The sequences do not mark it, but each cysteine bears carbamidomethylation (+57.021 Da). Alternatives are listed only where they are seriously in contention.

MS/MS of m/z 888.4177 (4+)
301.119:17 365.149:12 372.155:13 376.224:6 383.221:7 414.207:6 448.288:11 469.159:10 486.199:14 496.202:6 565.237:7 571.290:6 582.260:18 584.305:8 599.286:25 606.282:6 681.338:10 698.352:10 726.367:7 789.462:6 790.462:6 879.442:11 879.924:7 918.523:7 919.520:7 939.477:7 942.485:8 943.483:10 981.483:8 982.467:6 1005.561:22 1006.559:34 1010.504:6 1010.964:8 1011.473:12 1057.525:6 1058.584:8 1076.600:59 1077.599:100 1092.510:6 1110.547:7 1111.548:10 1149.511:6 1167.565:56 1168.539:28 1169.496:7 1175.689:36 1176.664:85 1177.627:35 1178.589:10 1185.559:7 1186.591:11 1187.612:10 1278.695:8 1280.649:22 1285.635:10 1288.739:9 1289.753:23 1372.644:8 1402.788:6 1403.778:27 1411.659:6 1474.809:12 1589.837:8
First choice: ITEDFIATYQANYGFSNDGASSSTANVEDVHAR
Confidence: 90%
Formula: C152H224N42O57 | Calculated mass: 3549.5920 Da | Intensity explained: 10% | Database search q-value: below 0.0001 | From protein: 17S U2 SnRNP complex component HTATSF1 (HTATSF1, O43719) | Measured neutral mass: 3549.642 Da
Peaks accounted for: 383.221 is y3, 726.367 is y6, 939.477 is y8, 1010.504 is y9, 1111.548 is y10, 1285.635 is y12, 1372.644 is y13, 1010.964 is y20^2, 1092.510 is y21^2, 1149.511 is y22^2, 982.467 is y28^3, 606.282 is b5, 1011.473 is y20^2 M+1

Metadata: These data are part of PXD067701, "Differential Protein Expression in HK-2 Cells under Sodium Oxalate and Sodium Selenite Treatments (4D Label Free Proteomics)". The sample analysed here came from Homo sapiens. Proteolytic enzyme: trypsin. Instrument: Q Exactive (fragmentation by HCD).